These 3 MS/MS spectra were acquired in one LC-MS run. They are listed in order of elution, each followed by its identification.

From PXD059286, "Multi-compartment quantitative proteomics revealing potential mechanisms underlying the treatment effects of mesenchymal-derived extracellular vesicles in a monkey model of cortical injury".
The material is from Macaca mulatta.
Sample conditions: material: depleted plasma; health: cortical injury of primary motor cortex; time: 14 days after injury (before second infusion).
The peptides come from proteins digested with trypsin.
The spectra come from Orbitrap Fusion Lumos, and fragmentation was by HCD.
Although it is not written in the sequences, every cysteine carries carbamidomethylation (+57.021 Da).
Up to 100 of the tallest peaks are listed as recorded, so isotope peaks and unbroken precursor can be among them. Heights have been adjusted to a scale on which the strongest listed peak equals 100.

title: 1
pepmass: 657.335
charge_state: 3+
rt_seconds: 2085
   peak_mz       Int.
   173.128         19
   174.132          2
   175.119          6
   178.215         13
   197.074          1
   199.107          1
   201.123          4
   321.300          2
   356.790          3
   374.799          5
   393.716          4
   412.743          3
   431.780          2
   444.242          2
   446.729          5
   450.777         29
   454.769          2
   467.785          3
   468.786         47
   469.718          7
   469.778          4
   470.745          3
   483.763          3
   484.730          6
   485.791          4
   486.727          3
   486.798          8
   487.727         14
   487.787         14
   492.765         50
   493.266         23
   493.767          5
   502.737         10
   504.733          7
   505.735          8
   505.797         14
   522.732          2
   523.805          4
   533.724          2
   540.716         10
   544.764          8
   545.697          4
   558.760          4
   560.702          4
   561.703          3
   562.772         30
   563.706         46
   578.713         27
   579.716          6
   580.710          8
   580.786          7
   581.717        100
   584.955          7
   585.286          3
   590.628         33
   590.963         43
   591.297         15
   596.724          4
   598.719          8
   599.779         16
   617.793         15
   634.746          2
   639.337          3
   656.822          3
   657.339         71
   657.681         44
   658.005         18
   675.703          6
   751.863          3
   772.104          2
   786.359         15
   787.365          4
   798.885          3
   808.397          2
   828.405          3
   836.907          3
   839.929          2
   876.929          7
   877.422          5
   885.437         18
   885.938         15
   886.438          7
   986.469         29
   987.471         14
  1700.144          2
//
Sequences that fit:
1. SLPGICSRDPTPEQTRR (99%)
Peaks accounted for:
175.119,y(1)
393.716,y(6) 2+
444.242,y(7) 2+
492.765,y(8) 2+
751.863,y(12) 2+
808.397,y(13) 2+
836.907,y(14) 2+
885.437,y(15) 2+
590.628,y(15) 3+
201.123,b(2)
986.469,b(9)
483.763,y(8)-H2O 2+
828.405,y(14)-NH3 2+
876.929,y(15)-NH3 2+
484.730,b(9)-H2O 2+
173.128,a(2)
174.132,a(2) isotope
493.266,y(8) 2+ isotope
493.767,y(8) 2+ 2nd isotope
590.963,y(15) 3+ isotope
591.297,y(15) 3+ 2nd isotope
885.938,y(15) 2+ isotope
886.438,y(15) 2+ 2nd isotope
987.471,b(9) isotope

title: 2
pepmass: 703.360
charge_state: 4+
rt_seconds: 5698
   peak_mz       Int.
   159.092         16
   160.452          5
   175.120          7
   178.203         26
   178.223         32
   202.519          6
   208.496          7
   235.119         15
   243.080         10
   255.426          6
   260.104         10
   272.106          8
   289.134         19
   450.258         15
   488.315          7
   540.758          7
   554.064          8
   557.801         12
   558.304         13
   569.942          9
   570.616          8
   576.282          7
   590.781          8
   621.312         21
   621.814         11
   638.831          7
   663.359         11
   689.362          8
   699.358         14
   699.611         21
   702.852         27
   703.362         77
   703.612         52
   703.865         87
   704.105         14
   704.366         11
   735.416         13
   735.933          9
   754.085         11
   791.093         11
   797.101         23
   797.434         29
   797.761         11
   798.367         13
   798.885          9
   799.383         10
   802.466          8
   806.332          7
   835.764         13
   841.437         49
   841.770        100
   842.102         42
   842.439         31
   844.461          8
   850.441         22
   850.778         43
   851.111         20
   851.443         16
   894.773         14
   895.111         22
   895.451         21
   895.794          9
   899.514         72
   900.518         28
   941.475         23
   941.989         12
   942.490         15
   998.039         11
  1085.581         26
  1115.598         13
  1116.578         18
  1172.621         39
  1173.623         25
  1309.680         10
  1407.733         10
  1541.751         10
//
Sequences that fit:
1. KCPGRVVGGCVAYPHSWPWQISLR (90%)
Peaks accounted for:
175.120,y(1)
488.315,y(4)
802.466,y(6)
899.514,y(7)
450.258,y(7) 2+
1085.581,y(8)
1172.621,y(9)
1309.680,y(10)
841.437,y(22) 3+
894.773,y(23) 3+
289.134,b(2)
621.312,b(12) 2+
941.475,y(15)-H2O 2+
272.106,b(2)-NH3
703.362,precursor 4+
159.092,imm W
621.814,b(12) 2+ isotope
703.612,precursor 4+ isotope
703.865,precursor 4+ 2nd isotope
841.770,y(22) 3+ isotope
842.102,y(22) 3+ 2nd isotope
842.439,y(22) 3+ 3rd isotope
895.111,y(23) 3+ isotope
895.451,y(23) 3+ 2nd isotope
900.518,y(7) isotope
1173.623,y(9) isotope

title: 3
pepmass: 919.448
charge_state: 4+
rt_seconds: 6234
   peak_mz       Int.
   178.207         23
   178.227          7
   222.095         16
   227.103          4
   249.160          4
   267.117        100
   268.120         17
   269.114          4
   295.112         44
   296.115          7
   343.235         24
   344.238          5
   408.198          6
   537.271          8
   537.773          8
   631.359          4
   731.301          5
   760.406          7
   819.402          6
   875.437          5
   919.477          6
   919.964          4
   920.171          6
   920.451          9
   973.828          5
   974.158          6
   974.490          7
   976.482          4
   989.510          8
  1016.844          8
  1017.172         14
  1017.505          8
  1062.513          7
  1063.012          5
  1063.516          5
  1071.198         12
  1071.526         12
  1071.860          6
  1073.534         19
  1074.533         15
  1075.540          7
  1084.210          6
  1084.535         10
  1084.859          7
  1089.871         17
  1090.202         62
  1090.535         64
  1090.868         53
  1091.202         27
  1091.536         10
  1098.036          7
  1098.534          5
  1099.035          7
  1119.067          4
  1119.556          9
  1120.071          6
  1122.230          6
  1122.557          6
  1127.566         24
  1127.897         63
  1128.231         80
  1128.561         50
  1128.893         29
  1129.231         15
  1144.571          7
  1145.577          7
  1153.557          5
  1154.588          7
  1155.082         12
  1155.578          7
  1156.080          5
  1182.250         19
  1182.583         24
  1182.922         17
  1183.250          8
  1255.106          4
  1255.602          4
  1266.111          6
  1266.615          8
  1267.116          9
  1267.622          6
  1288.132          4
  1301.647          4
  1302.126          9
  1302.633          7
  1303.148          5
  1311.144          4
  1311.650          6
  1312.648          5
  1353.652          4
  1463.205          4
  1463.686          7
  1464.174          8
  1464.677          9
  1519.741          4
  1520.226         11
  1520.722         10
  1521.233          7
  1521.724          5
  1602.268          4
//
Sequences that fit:
1. MYLGYEYITAIRNLREGTCPEAPTDECKPVK (90%)
Peaks accounted for:
343.235,y(3)
631.359,y(5)
760.406,y(6)
875.437,y(7)
976.482,y(8)
1073.534,y(9)
537.271,y(9) 2+
1144.571,y(10)
1089.871,y(28) 3+
1127.566,y(29) 3+
295.112,b(2)
408.198,b(3)
1266.111,b(21) 2+
1301.647,b(22) 2+
1353.652,y(12)-NH3
267.117,a(2)
268.120,a(2) isotope
296.115,b(2) isotope
344.238,y(3) isotope
537.773,y(9) 2+ isotope
1074.533,y(9) isotope
1075.540,y(9) 2nd isotope
1090.202,y(28) 3+ isotope
1090.535,y(28) 3+ 2nd isotope
1090.868,y(28) 3+ 3rd isotope
1127.897,y(29) 3+ isotope
1128.231,y(29) 3+ 2nd isotope
1128.561,y(29) 3+ 3rd isotope
1145.577,y(10) isotope
1266.615,b(21) 2+ isotope
1267.116,b(21) 2+ 2nd isotope
1267.622,b(21) 2+ 3rd isotope